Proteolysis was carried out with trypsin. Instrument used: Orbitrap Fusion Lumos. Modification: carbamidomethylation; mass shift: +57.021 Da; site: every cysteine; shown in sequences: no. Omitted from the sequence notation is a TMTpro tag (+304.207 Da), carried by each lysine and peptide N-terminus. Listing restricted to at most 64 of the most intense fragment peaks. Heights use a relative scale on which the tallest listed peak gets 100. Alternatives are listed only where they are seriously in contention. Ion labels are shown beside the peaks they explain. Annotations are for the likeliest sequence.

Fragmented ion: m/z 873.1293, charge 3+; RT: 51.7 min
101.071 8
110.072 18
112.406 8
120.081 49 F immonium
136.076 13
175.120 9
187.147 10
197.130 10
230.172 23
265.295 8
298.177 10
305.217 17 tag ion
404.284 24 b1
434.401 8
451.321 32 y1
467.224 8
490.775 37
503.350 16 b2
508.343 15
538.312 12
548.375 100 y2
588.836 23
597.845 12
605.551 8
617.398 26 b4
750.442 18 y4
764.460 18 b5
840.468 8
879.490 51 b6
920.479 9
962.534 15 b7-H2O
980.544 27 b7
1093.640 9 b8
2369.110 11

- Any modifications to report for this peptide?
  Nope.

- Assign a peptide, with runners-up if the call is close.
  #1 VVGGFDTLTAMENVESDPK, 0.99

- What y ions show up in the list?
  y1, y2 and y4.

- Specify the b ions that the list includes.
  b1, b2, b4, b5, b6, b7 and b8.